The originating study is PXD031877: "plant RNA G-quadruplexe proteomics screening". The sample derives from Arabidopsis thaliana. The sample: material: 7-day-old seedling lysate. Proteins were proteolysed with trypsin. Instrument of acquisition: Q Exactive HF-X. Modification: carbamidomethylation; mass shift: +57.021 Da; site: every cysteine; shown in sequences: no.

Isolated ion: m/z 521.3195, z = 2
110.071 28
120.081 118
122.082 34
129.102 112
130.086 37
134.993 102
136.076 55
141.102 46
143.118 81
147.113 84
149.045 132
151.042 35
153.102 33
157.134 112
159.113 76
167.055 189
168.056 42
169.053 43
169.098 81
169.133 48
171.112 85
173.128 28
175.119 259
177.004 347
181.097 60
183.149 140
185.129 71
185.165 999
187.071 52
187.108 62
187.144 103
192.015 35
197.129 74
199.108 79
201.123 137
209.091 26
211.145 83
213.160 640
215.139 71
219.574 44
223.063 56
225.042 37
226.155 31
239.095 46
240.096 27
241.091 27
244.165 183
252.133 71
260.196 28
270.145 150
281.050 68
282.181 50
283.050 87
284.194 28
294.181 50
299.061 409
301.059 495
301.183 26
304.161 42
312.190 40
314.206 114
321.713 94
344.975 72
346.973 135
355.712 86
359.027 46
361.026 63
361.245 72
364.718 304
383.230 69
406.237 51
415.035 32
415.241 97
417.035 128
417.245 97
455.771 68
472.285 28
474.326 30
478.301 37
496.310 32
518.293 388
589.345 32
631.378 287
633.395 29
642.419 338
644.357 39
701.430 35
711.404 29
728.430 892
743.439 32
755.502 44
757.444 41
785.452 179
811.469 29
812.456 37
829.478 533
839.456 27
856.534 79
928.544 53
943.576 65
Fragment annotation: 175.119 y1 +R, 304.161 y2 +Q(deam), 417.245 y3 +L, 518.293 y4 +T, 631.378 y5 +L, 728.430 y6 +P, 364.718 y6^2, 829.478 y7 +T, 415.241 y7^2, 928.544 y8 +V, 213.160 b2 +LV, 314.206 b3 +T, 711.404 y6-NH3, 355.712 y6-H2O^2, 811.469 y7-H2O, 812.456 y7-NH3, 406.237 y7-H2O^2, 455.771 y8-H2O^2, 185.165 a2, 171.112 int(TP-CO), 173.128 int(VT-CO), 181.097 int(TP-H2O), 183.149 int(PL-CO), 187.144 int(LT-CO), 197.129 int(LT-H2O), 199.108 int(TP), 201.123 int(VT), 211.145 int(PL), 215.139 int(LT), 294.181 int(TPL-H2O), 312.190 int(TPL)
Leading candidate: LVTPLTLQ(deam)R 0.99
Precursor mass error: +1.4 ppm | Share of listed intensity explained: 51% | Precursor neutral mass: 1040.624 Da